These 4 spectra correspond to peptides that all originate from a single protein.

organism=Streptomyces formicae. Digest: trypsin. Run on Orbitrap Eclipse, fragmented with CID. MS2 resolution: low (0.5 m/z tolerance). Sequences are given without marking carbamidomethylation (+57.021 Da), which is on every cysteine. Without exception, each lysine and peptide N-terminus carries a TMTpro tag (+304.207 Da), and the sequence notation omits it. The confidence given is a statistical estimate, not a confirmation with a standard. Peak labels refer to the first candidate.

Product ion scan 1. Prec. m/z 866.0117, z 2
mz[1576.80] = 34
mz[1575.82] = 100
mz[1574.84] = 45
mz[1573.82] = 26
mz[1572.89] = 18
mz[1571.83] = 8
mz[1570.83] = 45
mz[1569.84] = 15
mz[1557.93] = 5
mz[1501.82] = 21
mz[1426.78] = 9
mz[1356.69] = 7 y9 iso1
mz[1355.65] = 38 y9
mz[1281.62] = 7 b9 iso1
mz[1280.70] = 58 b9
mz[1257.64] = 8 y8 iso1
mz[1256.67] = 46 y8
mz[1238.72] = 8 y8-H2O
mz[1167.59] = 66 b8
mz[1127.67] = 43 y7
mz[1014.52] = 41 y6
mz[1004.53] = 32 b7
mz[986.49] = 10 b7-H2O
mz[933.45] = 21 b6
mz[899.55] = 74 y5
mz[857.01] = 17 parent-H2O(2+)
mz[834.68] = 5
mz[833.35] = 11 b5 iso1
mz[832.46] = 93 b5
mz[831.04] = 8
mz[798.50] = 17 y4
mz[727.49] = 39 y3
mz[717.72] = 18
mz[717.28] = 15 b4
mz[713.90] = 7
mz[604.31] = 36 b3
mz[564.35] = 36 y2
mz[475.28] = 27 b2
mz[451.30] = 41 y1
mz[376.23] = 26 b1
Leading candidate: AVEIDTAYLK [99%]

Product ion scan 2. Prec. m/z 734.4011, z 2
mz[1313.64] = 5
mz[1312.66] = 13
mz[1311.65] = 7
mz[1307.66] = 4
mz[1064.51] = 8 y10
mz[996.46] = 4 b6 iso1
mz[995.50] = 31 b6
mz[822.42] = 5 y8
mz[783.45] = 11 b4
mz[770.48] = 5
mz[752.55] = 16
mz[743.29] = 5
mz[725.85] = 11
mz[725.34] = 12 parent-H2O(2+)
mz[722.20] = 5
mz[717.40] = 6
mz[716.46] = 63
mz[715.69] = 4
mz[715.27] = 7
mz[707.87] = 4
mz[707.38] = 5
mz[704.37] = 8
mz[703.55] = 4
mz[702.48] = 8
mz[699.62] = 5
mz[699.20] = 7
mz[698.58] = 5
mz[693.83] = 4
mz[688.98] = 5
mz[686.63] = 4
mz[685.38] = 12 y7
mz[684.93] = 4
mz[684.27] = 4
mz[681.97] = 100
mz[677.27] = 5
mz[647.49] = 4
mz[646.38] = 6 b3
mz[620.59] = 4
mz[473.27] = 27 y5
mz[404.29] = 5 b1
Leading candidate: VNQHPDGGIAR [99%]

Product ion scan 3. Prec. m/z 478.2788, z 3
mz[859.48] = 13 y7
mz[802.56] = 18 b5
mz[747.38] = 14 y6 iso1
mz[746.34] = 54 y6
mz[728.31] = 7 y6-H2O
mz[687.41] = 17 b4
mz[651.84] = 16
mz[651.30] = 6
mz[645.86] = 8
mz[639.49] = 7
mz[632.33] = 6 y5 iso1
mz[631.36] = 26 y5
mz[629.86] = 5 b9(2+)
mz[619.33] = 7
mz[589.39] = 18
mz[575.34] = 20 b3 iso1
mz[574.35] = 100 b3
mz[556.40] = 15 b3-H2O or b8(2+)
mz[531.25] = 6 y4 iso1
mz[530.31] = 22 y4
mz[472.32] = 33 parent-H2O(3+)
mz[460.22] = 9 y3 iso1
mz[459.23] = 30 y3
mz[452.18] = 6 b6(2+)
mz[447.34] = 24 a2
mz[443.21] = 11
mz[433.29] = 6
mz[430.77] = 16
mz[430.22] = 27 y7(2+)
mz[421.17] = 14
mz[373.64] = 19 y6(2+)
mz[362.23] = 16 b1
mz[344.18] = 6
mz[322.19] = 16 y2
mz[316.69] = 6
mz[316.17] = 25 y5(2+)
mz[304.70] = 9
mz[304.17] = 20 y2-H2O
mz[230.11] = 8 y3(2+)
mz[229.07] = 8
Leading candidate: GIVIDTAHFR [99%]

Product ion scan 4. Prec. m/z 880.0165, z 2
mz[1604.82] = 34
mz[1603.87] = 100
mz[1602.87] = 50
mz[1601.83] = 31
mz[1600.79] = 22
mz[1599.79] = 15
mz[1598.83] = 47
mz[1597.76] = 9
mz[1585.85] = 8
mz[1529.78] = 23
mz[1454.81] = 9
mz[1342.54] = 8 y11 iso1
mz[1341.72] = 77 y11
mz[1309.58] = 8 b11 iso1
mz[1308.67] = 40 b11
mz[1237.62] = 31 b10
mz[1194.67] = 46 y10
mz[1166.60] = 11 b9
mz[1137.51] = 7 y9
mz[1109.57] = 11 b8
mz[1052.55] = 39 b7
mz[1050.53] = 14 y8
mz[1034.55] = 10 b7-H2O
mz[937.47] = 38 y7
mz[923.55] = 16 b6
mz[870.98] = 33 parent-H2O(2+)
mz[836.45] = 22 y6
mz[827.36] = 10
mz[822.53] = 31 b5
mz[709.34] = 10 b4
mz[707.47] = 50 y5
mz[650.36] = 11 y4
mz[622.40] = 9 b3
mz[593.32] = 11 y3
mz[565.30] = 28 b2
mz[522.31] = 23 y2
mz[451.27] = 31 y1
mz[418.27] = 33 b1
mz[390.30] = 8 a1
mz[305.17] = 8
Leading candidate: LFGSLTEGGAAK [99%]

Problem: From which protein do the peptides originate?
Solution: Probable allantoicase (alc, A0A291QJ86).

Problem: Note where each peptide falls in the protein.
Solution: GIVIDTAHFR (117-126), VNQHPDGGIAR (186-196), AVEIDTAYLK (279-288), LFGSLTEGGAAK (350-361).

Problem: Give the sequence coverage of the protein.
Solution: Sequence coverage: 43/371 residues, 12%.